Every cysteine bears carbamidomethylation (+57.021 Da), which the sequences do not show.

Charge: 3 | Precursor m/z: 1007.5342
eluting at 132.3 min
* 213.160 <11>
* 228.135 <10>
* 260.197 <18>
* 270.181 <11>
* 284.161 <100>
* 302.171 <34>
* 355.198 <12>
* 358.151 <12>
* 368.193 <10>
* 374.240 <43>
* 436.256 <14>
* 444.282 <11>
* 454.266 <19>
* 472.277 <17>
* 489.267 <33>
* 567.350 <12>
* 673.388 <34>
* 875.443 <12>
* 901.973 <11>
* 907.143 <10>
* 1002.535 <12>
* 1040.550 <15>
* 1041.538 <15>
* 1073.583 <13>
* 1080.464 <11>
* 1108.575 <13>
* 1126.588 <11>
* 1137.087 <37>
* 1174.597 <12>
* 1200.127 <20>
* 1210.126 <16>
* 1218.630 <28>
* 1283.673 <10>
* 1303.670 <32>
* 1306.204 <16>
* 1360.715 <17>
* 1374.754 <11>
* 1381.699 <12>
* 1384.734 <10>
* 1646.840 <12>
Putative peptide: TTVLGLYGHYIRPQVGNYLSDAIDNIK
Assignment confidence: 99%
Modified residues: none | Molecular formula: C137H214N36O41 | Monoisotopic mass: 3019.5767 Da | Explained intensity: 72% | Backbone bonds with an ion: 13 of 26 | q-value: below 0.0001 | Protein's organism: Dicentrarchus labrax | Stretches of unproven order: T1-V3, L6-Y7, H9-I11, P13-L19, S20-D21, I26-K27
Matched peaks:
* 213.160 <11> internal VL
* 228.135 <10> internal QV
* 260.197 <18> y2
* 270.181 <11> internal VLG
* 284.161 <100> b3-H2O
* 302.171 <34> b3
* 355.198 <12> unassigned
* 358.151 <12> internal YGH
* 368.193 <10> unassigned
* 374.240 <43> y3
* 436.256 <14> unassigned
* 444.282 <11> a5
* 454.266 <19> b5-H2O
* 472.277 <17> b5
* 489.267 <33> y4
* 567.350 <12> b6-H2O
* 673.388 <34> y6
* 875.443 <12> y8
* 901.973 <11> y16++
* 907.143 <10> y24+++
* 1002.535 <12> unassigned
* 1040.550 <15> unassigned
* 1041.538 <15> unassigned
* 1073.583 <13> b19++
* 1080.464 <11> unassigned
* 1108.575 <13> y19++
* 1126.588 <11> unassigned
* 1137.087 <37> y20++
* 1174.597 <12> b21++
* 1200.127 <20> unassigned
* 1210.126 <16> b22++
* 1218.630 <28> unassigned
* 1283.673 <10> unassigned
* 1303.670 <32> y23++
* 1306.204 <16> unassigned
* 1360.715 <17> unassigned
* 1374.754 <11> b12
* 1381.699 <12> unassigned
* 1384.734 <10> unassigned
* 1646.840 <12> y15

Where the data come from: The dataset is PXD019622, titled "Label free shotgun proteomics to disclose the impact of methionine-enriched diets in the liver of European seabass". The sample under study is from Dicentrarchus labrax. The sample: material: liver; time: 85 days of feeding. enzyme=trypsin. The spectra were recorded on Q Exactive.